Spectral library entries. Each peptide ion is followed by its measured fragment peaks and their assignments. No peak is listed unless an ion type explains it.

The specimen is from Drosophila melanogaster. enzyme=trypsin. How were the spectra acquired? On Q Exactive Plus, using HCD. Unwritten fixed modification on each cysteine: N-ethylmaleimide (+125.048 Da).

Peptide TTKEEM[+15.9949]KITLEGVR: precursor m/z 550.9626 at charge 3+
<peaks>
productMz 674.38 | relInt 999 | id y(6)
productMz 724.89 | relInt 519 | id y(12)++
productMz 529.63 | relInt 425 | id parent-CH4SO+++
productMz 573.34 | relInt 328 | id y(5)
productMz 175.11 | relInt 273 | id a(2)
productMz 460.25 | relInt 251 | id y(4)
productMz 660.85 | relInt 209 | id b(11)++
productMz 544.96 | relInt 202 | id parent-H2O+++
productMz 175.12 | relInt 199 | id y(1)
productMz 517.28 | relInt 199 | id y(13)+++
productMz 692.89 | relInt 183 | id y(12)-CH4SO++
productMz 203.10 | relInt 177 | id b(2)
productMz 157.10 | relInt 174 | id b(3)-H2O++
productMz 787.46 | relInt 172 | id y(7)
productMz 300.16 | relInt 167 | id internal-LEG
productMz 483.60 | relInt 163 | id y(12)+++
productMz 489.25 | relInt 156 | id b(8)++
productMz 587.31 | relInt 117 | id b(10)-H2O++
productMz 331.21 | relInt 105 | id y(3)
productMz 651.84 | relInt 105 | id b(11)-H2O++
productMz 775.41 | relInt 98 | id y(13)++
productMz 480.25 | relInt 97 | id b(8)-H2O++
</peaks>
Confidence: high

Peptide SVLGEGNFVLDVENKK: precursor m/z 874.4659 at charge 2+
<peaks>
productMz 781.41 | relInt 999 | id y(14)++
productMz 187.11 | relInt 783 | id b(2)
productMz 1262.68 | relInt 782 | id y(11)
productMz 159.11 | relInt 644 | id a(2)
productMz 845.47 | relInt 629 | id y(7)
productMz 1448.74 | relInt 605 | id y(13)
productMz 944.54 | relInt 544 | id y(8)
productMz 724.87 | relInt 431 | id y(13)++
productMz 617.36 | relInt 379 | id y(5)
productMz 732.39 | relInt 344 | id y(6)
productMz 1091.61 | relInt 314 | id y(9)
productMz 518.29 | relInt 273 | id y(4)
productMz 772.90 | relInt 244 | id y(14)-NH3++
productMz 865.96 | relInt 241 | id parent-NH3++
productMz 129.10 | relInt 238 | id y(1)-H2O
productMz 1205.65 | relInt 208 | id y(10)
productMz 300.16 | relInt 206 | id internal-LGE
productMz 147.11 | relInt 194 | id y(1)
productMz 389.25 | relInt 184 | id y(3)
productMz 1561.82 | relInt 184 | id y(14)
productMz 300.19 | relInt 178 | id b(3)
productMz 1391.72 | relInt 166 | id y(12)
productMz 1245.65 | relInt 124 | id y(11)-NH3
productMz 804.39 | relInt 120 | id b(8)
productMz 275.21 | relInt 115 | id y(2)
productMz 631.84 | relInt 107 | id y(11)++
productMz 357.21 | relInt 99 | id b(4)
productMz 171.11 | relInt 98 | id internal-LG
productMz 865.46 | relInt 96 | id parent-H2O++
productMz 282.18 | relInt 94 | id b(3)-H2O
productMz 1431.72 | relInt 93 | id y(13)-NH3
productMz 772.41 | relInt 88 | id y(14)-H2O++
productMz 885.44 | relInt 87 | id b(9)-H2O
productMz 244.09 | relInt 85 | id internal-EN
productMz 696.36 | relInt 84 | id y(12)++
productMz 243.15 | relInt 82 | id internal-NK
productMz 468.25 | relInt 76 | id b(5)-H2O
productMz 716.36 | relInt 75 | id y(13)-NH3++
productMz 339.20 | relInt 75 | id b(4)-H2O
productMz 187.07 | relInt 73 | id internal-GE
productMz 903.46 | relInt 71 | id b(9)
productMz 216.10 | relInt 68 | id internal-EN-CO
</peaks>
Confidence: high

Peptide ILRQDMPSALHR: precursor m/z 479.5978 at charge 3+
<peaks>
productMz 626.36 | relInt 999 | id b(5)
productMz 680.38 | relInt 872 | id y(6)
productMz 110.07 | relInt 871 | id immonium H
productMz 175.12 | relInt 853 | id y(1)
productMz 583.33 | relInt 793 | id y(5)
productMz 757.40 | relInt 548 | id b(6)
productMz 340.70 | relInt 480 | id y(6)++
productMz 313.68 | relInt 281 | id b(5)++
productMz 104.05 | relInt 270 | id immonium M
productMz 425.26 | relInt 257 | id y(3)
productMz 199.18 | relInt 238 | id a(2)
productMz 496.30 | relInt 221 | id y(4)
productMz 101.07 | relInt 215 | id immonium Q
productMz 513.28 | relInt 188 | id internal-LRQD
productMz 662.35 | relInt 188 | id y(11)++
productMz 605.81 | relInt 176 | id y(10)++
productMz 400.19 | relInt 170 | id internal-RQD
productMz 158.09 | relInt 161 | id y(1)-NH3
</peaks>
Confidence: high

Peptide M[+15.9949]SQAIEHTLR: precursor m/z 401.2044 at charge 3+
<peaks>
productMz 86.10 | relInt 999 | id immonium L/I
productMz 110.07 | relInt 610 | id immonium H
productMz 175.12 | relInt 448 | id y(1)
productMz 475.76 | relInt 279 | id y(8)-NH3++
productMz 84.05 | relInt 219 | id immonium E-H2O
productMz 420.24 | relInt 197 | id y(7)++
productMz 102.06 | relInt 196 | id immonium E
productMz 319.18 | relInt 149 | id y(5)-H2O++
productMz 526.31 | relInt 147 | id y(4)
productMz 389.25 | relInt 135 | id y(3)
productMz 384.72 | relInt 130 | id y(6)++
productMz 101.07 | relInt 117 | id immonium Q
productMz 379.87 | relInt 114 | id parent-CH4SO+++
productMz 655.36 | relInt 112 | id y(5)
productMz 768.44 | relInt 100 | id y(6)
productMz 395.53 | relInt 90 | id parent-NH3+++
productMz 263.66 | relInt 84 | id y(4)++
productMz 527.79 | relInt 63 | id y(9)++
productMz 328.18 | relInt 61 | id y(5)++
</peaks>
Confidence: high

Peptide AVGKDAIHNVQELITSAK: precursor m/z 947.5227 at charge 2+
<peaks>
productMz 1239.67 | relInt 999 | id y(11)
productMz 406.23 | relInt 631 | id y(4)
productMz 939.02 | relInt 545 | id parent-NH3++
productMz 655.38 | relInt 529 | id b(7)
productMz 1102.61 | relInt 513 | id y(10)
productMz 862.47 | relInt 447 | id y(16)++
productMz 792.44 | relInt 403 | id b(8)
productMz 186.12 | relInt 358 | id internal-GK
productMz 938.52 | relInt 354 | id parent-H2O++
productMz 305.18 | relInt 333 | id y(3)
productMz 1488.82 | relInt 329 | id b(14)
productMz 542.29 | relInt 316 | id b(6)
productMz 471.26 | relInt 281 | id b(5)
productMz 1423.79 | relInt 270 | id y(13)
productMz 1538.82 | relInt 245 | id y(14)
productMz 1352.76 | relInt 209 | id y(12)
productMz 632.40 | relInt 201 | id y(6)
productMz 631.83 | relInt 193 | id b(12)++
productMz 889.50 | relInt 180 | id y(8)
productMz 519.32 | relInt 171 | id y(5)
productMz 147.11 | relInt 157 | id y(1)
productMz 906.48 | relInt 155 | id b(9)
productMz 1005.55 | relInt 151 | id b(10)
productMz 1375.73 | relInt 148 | id b(13)
productMz 865.47 | relInt 146 | id b(17)-H2O++
productMz 769.91 | relInt 140 | id y(14)++
productMz 1262.65 | relInt 137 | id b(12)
productMz 744.91 | relInt 136 | id b(14)++
productMz 988.57 | relInt 134 | id y(9)
productMz 688.87 | relInt 131 | id b(13)++ isotope
productMz 688.37 | relInt 131 | id b(13)++
productMz 874.47 | relInt 125 | id b(17)++
productMz 795.44 | relInt 124 | id b(15)++
productMz 218.15 | relInt 122 | id y(2)
productMz 833.96 | relInt 119 | id y(15)++
productMz 453.24 | relInt 114 | id b(5)-H2O
productMz 143.12 | relInt 109 | id a(2)
productMz 1133.61 | relInt 103 | id b(11)
productMz 356.23 | relInt 99 | id b(4)
productMz 627.38 | relInt 98 | id a(7)
productMz 786.43 | relInt 94 | id b(15)-H2O++
productMz 764.44 | relInt 94 | id a(8)
productMz 1589.86 | relInt 89 | id b(15)
productMz 371.19 | relInt 78 | id internal-QEL
productMz 171.11 | relInt 77 | id b(2)
productMz 761.44 | relInt 75 | id y(7)
productMz 912.00 | relInt 75 | id y(17)++
productMz 620.34 | relInt 73 | id y(11)++
productMz 301.15 | relInt 68 | id internal-GKD
</peaks>
Confidence: high